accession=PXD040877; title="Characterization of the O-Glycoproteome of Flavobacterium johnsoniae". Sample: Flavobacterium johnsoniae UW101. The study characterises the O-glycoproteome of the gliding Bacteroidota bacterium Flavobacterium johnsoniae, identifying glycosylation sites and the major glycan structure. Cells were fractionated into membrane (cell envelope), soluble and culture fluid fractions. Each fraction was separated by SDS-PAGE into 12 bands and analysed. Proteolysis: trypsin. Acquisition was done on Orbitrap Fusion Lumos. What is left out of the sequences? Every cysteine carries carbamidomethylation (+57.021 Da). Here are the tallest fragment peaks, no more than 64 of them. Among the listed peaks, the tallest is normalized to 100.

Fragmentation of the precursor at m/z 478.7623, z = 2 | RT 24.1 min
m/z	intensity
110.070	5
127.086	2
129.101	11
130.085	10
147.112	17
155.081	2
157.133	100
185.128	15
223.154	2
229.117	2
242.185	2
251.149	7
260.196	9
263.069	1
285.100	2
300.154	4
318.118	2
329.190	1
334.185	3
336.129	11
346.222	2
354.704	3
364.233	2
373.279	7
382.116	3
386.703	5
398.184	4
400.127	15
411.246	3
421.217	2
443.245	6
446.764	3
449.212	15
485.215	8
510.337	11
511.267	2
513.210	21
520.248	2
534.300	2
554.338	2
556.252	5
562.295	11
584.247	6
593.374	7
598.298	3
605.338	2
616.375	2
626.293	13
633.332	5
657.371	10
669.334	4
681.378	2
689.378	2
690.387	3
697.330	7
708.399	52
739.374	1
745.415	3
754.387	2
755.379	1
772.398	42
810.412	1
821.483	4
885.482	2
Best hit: AIDM[Oxidation]HLLK [99%]
Mods: oxidation on M4 | Calculated mass: 955.5161 Da | Precursor error: -6.3 ppm | Backbone bonds with an ion: 7 of 7 | Order not fixed by the main ion series: none
Peak identities:
110.070,H immonium
129.101,y(1)-H2O
130.085,y(1)-NH3
147.112,y(1)
157.133,a(2)
185.128,b(2)
223.154,int(HL-CO)
229.117,int(ID)
242.185,y(2)-H2O
251.149,int(HL)
260.196,y(2)
263.069,int(DM[Oxidation])
285.100,int(M[Oxidation]H)
300.154,b(3)
329.190,y(5)²⁺
354.704,y(6)-CH4SO²⁺
364.233,int(HLL)
373.279,y(3)
386.703,y(6)²⁺
398.184,int(M[Oxidation]HL)
400.127,int(DM[Oxidation]H)
411.246,y(7)-CH4SO²⁺
443.245,y(7)²⁺
446.764,precursor-CH4SO²⁺
510.337,y(4)
511.267,int(M[Oxidation]HLL)
513.210,int(IDM[Oxidation]H)
520.248,b(5)-CH4SO
556.252,a(5)
584.247,b(5)
593.374,y(5)-CH4SO
633.332,b(6)-CH4SO
657.371,y(5)
669.334,a(6)
697.330,b(6)
708.399,y(6)-CH4SO
754.387,y(6)-H2O
755.379,y(6)-NH3
772.398,y(6)
810.412,b(7)
821.483,y(7)-CH4SO
885.482,y(7)